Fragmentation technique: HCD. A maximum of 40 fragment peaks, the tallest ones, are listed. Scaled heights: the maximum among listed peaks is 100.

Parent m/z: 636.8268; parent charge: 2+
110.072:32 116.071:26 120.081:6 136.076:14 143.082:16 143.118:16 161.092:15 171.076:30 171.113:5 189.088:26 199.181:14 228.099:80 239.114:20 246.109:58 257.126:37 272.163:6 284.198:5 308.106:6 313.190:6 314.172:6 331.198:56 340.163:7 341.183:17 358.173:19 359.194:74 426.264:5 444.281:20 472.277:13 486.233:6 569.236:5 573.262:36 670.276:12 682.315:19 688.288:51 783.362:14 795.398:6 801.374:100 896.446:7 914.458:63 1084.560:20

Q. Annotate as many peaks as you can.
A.
y2 +HT 257.126
y3 +T 358.173
y5 +GA 486.233
y6 +S 573.262
y7 +D 688.288
y8 +L 801.374
y9 +I 914.458
y11 +GL 1084.560
b2 +ST 189.088
b3 +G 246.109
b4 +L 359.194
b5 +I 472.277
y2-H2O 239.114
y3-H2O 340.163
y7-H2O 670.276
y8-H2O 783.362
y9-H2O 896.446
b2-H2O 171.076
b3-H2O 228.099
b4-H2O 341.183
a2 161.092
a4 331.198
a5 444.281
int GL-CO 143.118
int GL 171.113
int TGL 272.163
int GLI 284.198
Imm-H 110.072

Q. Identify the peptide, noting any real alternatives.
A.
1) STGLILDSGATHT 99%

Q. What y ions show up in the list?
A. y2, y3, y5, y6, y7, y8, y9 and y11.

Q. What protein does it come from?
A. Actin-like protein 6A (ACTL6A, O96019), residues 165 to 177.

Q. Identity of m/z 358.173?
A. That peak, m/z 358.173, is y3: the last 3 residues (THT), charge 1+.